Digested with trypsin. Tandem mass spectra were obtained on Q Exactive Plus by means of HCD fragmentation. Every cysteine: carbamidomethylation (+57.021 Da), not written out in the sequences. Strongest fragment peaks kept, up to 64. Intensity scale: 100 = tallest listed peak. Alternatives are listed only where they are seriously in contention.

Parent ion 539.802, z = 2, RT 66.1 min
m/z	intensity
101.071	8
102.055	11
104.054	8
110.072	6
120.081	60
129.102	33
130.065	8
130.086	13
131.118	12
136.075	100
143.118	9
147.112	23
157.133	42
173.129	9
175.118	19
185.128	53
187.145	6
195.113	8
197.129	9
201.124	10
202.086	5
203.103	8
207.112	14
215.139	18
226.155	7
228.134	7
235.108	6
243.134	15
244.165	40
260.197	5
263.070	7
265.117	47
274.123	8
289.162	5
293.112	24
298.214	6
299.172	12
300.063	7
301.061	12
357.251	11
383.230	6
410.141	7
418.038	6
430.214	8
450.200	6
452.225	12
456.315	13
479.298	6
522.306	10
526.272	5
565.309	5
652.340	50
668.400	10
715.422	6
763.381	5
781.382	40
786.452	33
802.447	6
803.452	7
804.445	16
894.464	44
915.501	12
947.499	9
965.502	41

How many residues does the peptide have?
The peptide is 9 residues long.

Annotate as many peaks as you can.
175.118 [y1 +R] | 289.162 [y2 +N] | 452.225 [y3 +Y] | 565.309 [y4 +I] | 652.340 [y5 +S] | 781.382 [y6 +E] | 894.464 [y7 +L] | 965.502 [y8 +A] | 185.128 [b2 +IA] | 298.214 [b3 +L] | 947.499 [y8-18] | 157.133 [a2] | 173.129 [int(SI-28)] | 201.124 [int(SI)] | 215.139 [int(LE-28)] | 243.134 [int(LE)] | 102.055 [immonium E] | 136.075 [immonium Y]

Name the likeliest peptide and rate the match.
IALESIYNR
How sure: high

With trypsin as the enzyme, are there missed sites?
Zero missed sites.

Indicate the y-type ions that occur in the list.
y1, y2, y3, y4, y5, y6, y7 and y8.